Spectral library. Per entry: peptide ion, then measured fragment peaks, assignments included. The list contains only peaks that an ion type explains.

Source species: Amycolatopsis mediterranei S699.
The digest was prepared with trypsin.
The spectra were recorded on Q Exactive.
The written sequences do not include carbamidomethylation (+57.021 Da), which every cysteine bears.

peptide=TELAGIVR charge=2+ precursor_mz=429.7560
• 628.413; 100 "y6"
• 515.329; 83 "y5"
• 444.293; 45 "y4"
• 344.181; 11 "b3"
• 274.187; 6 "y2"
• 257.160; 7 "y2-NH3"
• 242.150; 6 "int(LAG)"
• 231.097; 91 "b2"
• 213.160; 13 "int(IV)"
• 203.102; 85 "a2"
• 185.165; 19 "int(IV-CO)"
• 185.129; 7 "int(LA)"
• 175.119; 27 "y1"
• 157.133; 8 "int(LA-CO)"
• 102.055; 7 "imm E"
• 86.097; 68 "imm L/I"
• 84.045; 7 "imm E-H2O"
• 74.061; 21 "a1"
• 72.081; 60 "imm V"
Confidence: 0.99

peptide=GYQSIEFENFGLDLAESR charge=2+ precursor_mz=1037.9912
• 1526.698; 100 "y13"
• 1397.661; 49 "y12"
• 1121.553; 30 "y10"
• 1007.512; 36 "y9"
• 860.437; 82 "y8"
• 690.345; 29 "y6"
• 575.310; 36 "y5"
• 418.172; 45 "b4-H2O"
• 391.194; 28 "y3"
• 262.150; 37 "y2"
• 193.097; 34 "a2"
Confidence: 0.99

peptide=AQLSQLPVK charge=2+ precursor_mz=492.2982
• 895.524; 6 "y8-NH3"
• 784.491; 33 "y7"
• 671.406; 22 "y6"
• 456.319; 6 "y4"
• 426.232; 5 "int(SQLP)"
• 343.233; 32 "y3"
• 329.182; 7 "int(QLS)"
• 216.098; 8 "int(SQ)"
• 200.103; 37 "b2"
• 197.128; 6 "int(PV)"
• 183.076; 21 "b2-NH3"
• 147.113; 12 "y1"
• 130.086; 4 "y1-NH3"
• 129.102; 7 "y1-H2O"
• 101.071; 8 "imm Q"
• 86.097; 100 "imm L/I"
• 84.081; 4 "imm K-NH3"
• 84.045; 6 "imm Q-NH3"
• 72.081; 9 "imm V"
• 70.066; 13 "imm P"
Confidence: 0.99